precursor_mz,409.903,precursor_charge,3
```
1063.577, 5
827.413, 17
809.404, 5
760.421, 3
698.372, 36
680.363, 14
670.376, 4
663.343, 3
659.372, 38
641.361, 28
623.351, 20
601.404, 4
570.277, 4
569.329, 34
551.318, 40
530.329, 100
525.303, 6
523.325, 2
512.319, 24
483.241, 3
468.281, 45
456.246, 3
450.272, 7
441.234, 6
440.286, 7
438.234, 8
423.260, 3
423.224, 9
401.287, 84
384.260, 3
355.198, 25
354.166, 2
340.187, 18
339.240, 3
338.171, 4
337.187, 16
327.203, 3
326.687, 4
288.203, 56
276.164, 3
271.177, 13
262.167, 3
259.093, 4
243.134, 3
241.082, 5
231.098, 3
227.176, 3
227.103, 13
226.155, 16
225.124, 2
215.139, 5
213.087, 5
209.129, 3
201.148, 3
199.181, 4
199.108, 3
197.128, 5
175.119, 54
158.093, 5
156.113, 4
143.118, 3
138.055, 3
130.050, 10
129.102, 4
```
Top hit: KPELTEELIR
Chance of being right: 99%
Mods: none; Chemical formula: C54H94N14O18; Theoretical neutral mass: 1226.6871 Da; Bond coverage: 8 of 9; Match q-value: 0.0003; Stretches of unproven order: K1-P2
What each peak is: 175.119 (y1), 288.203 (y2), 401.287 (y3), 201.148 (y3^2+), 530.329 (y4), 659.372 (y5), 760.421 (y6), 226.155 (b2), 355.198 (b3), 468.281 (b4), 569.329 (b5), 698.372 (b6), 827.413 (b7), 158.093 (y1-NH3), 271.177 (y2-NH3), 384.260 (y3-NH3), 512.319 (y4-H2O), 641.361 (y5-H2O), 209.129 (b2-NH3), 337.187 (b3-H2O), 338.171 (b3-NH3), 450.272 (b4-H2O), 551.318 (b5-H2O), 276.164 (b5-H2O^2+), 680.363 (b6-H2O), 809.404 (b7-H2O), 327.203 (a3), 440.286 (a4), 670.376 (a6), 197.128 (LT-H2O internal), 199.108 (PE-CO internal), 199.181 (LI-CO internal), 213.087 (TE-H2O internal), 215.139 (LT internal), 225.124 (EL-H2O internal), 227.103 (PE internal), 227.176 (LI internal), 231.098 (TE internal), 241.082 (EE-H2O internal), 243.134 (EL internal), 259.093 (EE internal), 340.187 (PEL internal), 441.234 (PELT internal), 570.277 (PELTE internal)

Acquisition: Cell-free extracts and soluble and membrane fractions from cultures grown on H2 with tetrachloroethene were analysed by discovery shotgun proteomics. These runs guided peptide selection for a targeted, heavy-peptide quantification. Enzyme: trypsin. Acquisition instrument: Orbitrap Exploris 480.